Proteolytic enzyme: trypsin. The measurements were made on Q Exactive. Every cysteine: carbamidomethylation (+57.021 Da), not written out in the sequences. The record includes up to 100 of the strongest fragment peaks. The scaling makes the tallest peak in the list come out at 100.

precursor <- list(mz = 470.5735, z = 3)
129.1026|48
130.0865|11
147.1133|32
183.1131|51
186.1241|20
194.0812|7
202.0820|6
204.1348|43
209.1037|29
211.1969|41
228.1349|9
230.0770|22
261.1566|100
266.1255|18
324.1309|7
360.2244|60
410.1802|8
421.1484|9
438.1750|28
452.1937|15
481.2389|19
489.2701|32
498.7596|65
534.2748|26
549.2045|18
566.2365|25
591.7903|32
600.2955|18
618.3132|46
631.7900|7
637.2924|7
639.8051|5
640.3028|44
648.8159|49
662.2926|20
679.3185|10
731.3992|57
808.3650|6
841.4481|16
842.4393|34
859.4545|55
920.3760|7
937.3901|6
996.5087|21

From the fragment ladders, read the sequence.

From precursor m/z 470.5735 and charge 3+, the neutral mass comes to 1408.699 Da.

y ladder (C-terminus first), start = water + proton (19.018):
y1 147.1133: +128.0955 = K
y2 204.1348: +57.0215 = G
y3 261.1566: +57.0218 = G
y4 360.2244: +99.0678 = V
y5 489.2701: +129.0457 = E
y6 618.3132: +129.0431 = E
y7 731.3992: +113.0860 = L/I
y8 859.4545: +128.0553 = Q
y9 996.5087: +137.0542 = H
Subtracting the last y ion from MH+: 413.20 = an unread stretch

The b ladder begins at 1.007 (a proton) and is read from the N-terminus:
b2 228.1349: +227.1276 = a gap, perhaps A + R, or L/I + N, or Q + V
b 679.3185: +451.1836 = an unread stretch

The complement of y 996.5087 lies 186.07 from b 228.1349: a gap, perhaps W, or A + D, or E + G

That gives {227.1276}{186.07}HQLEEVGGK; these steps do not settle the rest. I and L are not distinguished.

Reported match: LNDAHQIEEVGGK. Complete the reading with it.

227.1276 Da is LN, whose residues add up to 227.127.
186.07 Da is DA, whose residues add up to 186.064.
Whole peptide: calculated 1408.695 Da, measured 1408.699.

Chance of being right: 99%
Peaks accounted for:
y1	147.1133
y2	204.1348
y3	261.1566
y4	360.2244
y5	489.2701
y6	618.3132
y7	731.3992
y8	859.4545
y9	996.5087
y9++	498.7596
y10++	534.2748
y11++	591.7903
y12++	648.8159
b2	228.1349
b6	679.3185
y1-H2O	129.1026
y1-NH3	130.0865
y2-H2O	186.1241
y6-H2O	600.2955
y8-H2O	841.4481
y8-NH3	842.4393
y12-H2O++	639.8051
y12-NH3++	640.3028
b6-NH3	662.2926
int(ND-CO)	202.0820
int(AH)	209.1037
int(ND)	230.0770
int(HQ)	266.1255
int(DAH)	324.1309
int(NDAH)	438.1750
int(DAHQ)	452.1937